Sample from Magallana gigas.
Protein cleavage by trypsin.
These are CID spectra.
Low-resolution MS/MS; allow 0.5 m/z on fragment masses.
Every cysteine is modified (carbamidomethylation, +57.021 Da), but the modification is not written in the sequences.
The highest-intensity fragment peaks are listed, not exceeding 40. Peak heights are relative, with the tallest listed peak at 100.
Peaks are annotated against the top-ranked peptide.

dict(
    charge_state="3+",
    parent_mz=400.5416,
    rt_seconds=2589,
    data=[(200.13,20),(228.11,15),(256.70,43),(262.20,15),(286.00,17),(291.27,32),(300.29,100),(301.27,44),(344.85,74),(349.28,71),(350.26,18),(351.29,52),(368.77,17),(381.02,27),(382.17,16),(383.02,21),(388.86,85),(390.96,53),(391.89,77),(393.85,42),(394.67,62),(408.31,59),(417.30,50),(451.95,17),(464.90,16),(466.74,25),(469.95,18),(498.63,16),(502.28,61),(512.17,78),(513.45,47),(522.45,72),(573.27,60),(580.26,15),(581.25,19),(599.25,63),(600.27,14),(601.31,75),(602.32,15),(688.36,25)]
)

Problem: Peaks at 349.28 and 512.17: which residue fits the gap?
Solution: For a gap of 162.89, the match is tyrosine (Y), with residue mass 163.06.

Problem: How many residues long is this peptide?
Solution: 10 residues in total.

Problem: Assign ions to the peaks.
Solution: 262.20 is y2 +SR; 349.28 is y3 +S; 512.17 is y4 +Y; 599.25 is y5 +S; 300.29 is y5(2+); 502.28 is b4; 601.31 is b5 +V; 688.36 is b6 +S; 344.85 is b6(2+); 469.95 is b8(2+) +YS; 513.45 is b9(2+) +S; 581.25 is y5-H2O; 394.67 is parent-H2O(3+); 350.26 is y3 M+1; 600.27 is y5 M+1; 602.32 is b5 M+1

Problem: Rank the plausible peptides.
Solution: KLEMVSYSSR
Chance of being right: 99%

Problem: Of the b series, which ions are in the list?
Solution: b4, b5, b6, b8 and b9.

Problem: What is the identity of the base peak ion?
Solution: Ion y5(2+) is the peak at m/z 300.29: the last 5 residues (SYSSR), charge 2+.